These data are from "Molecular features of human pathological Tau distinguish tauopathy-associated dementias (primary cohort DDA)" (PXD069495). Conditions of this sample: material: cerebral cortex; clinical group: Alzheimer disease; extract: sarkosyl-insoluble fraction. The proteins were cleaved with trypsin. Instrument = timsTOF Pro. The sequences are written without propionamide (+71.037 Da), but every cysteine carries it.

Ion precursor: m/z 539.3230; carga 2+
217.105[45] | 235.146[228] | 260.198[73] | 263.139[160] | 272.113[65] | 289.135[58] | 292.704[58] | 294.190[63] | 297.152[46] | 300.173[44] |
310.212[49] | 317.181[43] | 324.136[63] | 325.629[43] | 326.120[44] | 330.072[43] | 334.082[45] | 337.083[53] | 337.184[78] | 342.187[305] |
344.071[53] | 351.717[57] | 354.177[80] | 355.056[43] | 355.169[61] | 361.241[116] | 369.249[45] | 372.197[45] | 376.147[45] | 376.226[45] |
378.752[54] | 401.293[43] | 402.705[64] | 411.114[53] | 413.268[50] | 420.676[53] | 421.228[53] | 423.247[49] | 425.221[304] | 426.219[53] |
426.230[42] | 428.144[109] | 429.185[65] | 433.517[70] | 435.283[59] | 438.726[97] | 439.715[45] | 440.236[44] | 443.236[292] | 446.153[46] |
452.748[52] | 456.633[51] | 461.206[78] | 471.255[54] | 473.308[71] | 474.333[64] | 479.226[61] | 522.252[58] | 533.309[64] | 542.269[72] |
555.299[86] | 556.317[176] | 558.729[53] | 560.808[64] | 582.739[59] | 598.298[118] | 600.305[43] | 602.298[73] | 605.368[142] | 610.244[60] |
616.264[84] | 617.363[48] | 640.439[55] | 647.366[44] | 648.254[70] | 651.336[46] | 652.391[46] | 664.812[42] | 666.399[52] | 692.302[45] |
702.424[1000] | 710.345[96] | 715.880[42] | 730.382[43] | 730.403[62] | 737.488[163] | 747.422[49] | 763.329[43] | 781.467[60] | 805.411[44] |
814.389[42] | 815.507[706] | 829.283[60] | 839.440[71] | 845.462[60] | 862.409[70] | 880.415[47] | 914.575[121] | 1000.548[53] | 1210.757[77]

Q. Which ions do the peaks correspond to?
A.
a2	235.15
y2	260.20
b2	263.14
internal VLP	310.21
internal LPM	342.19
y6++	351.72
y3	361.24
b3	376.23
internal PMLT	443.24
y4	474.33
internal PMLTI	556.32
y5	605.37
y6	702.42
y7	815.51
y8	914.58

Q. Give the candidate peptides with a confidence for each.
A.
1) YVLPMLTIK | 99%

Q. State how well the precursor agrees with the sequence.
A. Theoretical m/z = 539.3225, thus error = +1.0 ppm.

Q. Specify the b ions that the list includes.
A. b2 and b3.